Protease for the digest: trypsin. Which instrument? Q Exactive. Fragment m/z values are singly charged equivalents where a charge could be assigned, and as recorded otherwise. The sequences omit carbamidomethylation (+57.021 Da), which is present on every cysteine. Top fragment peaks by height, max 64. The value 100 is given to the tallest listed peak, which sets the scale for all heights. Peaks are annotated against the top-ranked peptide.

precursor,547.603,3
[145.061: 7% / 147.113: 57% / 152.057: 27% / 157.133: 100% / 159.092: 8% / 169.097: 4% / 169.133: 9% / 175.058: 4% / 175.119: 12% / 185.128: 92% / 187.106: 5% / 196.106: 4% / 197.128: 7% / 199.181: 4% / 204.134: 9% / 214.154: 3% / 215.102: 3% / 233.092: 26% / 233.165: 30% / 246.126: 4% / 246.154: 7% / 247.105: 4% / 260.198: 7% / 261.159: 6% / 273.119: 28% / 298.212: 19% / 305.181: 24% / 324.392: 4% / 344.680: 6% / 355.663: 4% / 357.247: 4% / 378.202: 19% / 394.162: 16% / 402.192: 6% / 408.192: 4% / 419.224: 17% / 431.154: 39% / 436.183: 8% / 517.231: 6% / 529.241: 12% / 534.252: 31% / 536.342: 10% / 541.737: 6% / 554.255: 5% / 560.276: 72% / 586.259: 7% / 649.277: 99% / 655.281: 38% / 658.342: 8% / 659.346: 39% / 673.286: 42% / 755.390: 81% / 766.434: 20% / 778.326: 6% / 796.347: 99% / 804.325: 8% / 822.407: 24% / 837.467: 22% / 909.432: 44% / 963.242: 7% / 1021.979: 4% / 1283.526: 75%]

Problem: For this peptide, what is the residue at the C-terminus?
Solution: Lysine (K)

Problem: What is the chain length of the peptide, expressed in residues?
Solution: The peptide is 15 residues long.

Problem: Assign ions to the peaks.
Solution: 147.11 -> y(1) +K, 260.20 -> y(2) +I, 536.34 -> y(4) +YL, 766.43 -> y(6) +TE, 837.47 -> y(7) +A, 529.24 -> b(5), 586.26 -> b(6) +G, 673.29 -> b(7) +S, 804.33 -> b(8) +M, 655.28 -> b(7)-H2O, 394.16 -> b(8)-NH3 2+

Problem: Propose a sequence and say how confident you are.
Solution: DRAADGSMATEYLIK
Match probability: 0.99
Runners-up: none

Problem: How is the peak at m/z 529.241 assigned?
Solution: That's b(5) at m/z 529.241, in other words the first 5 residues (DRAAD), charge 1+.

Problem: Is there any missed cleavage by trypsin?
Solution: 1: after R2.

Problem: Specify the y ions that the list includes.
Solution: y1, y2, y4, y6 and y7.

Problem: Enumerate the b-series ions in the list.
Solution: b5, b6, b7 and b8.